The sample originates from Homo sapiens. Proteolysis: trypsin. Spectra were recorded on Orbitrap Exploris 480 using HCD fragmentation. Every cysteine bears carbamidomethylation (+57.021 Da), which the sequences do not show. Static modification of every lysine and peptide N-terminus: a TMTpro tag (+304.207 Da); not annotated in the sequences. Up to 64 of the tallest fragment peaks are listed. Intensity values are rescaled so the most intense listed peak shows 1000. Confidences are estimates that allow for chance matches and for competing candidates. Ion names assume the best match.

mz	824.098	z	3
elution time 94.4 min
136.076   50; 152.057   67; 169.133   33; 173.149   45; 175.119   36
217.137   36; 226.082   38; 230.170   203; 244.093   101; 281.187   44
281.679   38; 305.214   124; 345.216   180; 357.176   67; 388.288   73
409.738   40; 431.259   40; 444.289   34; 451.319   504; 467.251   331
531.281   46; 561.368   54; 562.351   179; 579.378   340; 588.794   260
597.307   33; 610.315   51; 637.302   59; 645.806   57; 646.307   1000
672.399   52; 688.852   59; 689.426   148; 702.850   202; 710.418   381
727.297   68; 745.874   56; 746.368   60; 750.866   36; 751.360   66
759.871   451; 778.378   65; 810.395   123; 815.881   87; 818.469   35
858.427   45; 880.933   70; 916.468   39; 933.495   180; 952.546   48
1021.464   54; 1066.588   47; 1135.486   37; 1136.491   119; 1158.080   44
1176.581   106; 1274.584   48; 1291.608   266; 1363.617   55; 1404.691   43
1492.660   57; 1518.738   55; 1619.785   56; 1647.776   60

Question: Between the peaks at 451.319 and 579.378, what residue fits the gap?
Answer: They sit 128.059 apart, and that matches glutamine (Q) (residue mass 128.059).

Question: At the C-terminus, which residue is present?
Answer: K, that is, lysine.

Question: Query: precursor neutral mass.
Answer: The neutral mass is 2469.272 Da, from (m/z − 1.00728) × 3.

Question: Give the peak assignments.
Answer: 451.319 y1+ +K; 579.378 y2+ +Q; 710.418 y3+ +M; 952.546 y5+ +EL; 1066.588 y6+ +N; 689.426 b3+ +RID; 345.216 b3++; 818.469 b4+ +E; 409.738 b4++; 933.495 b5+ +D; 467.251 b5++; 531.281 b6++ +Q; 1176.581 b7+ +D; 588.794 b7++; 1291.608 b8+ +D; 646.307 b8++; 1404.691 b9+ +L; 702.850 b9++; 1518.738 b10+ +N; 759.871 b10++; 1647.776 b11+ +E; 880.933 b12++ +L; 561.368 y2-H2O+; 562.351 y2-NH3+; 281.679 y2-NH3++; 672.399 b3-NH3+; 916.468 b5-NH3+; 1274.584 b8-NH3+; 637.302 b8-H2O++; 750.866 b10-H2O++; 751.360 b10-NH3++; 815.881 b11-NH3++; 1619.785 a11+; 244.093 int. DQ; 357.176 int. LNE; 305.214 tag ion

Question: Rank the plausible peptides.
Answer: RIDEDQDDLNELMQK (0.99)

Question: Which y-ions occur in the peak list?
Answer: y1, y2, y3, y5 and y6.

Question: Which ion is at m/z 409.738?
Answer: m/z 409.738 represents b4++, namely the first 4 residues (RIDE), charge 2+.

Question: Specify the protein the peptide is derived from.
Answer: Unconventional myosin-XVIIIb (MYO18B, Q8IUG5), residues 1895 to 1909.

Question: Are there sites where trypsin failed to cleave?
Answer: 1 in total, after R1.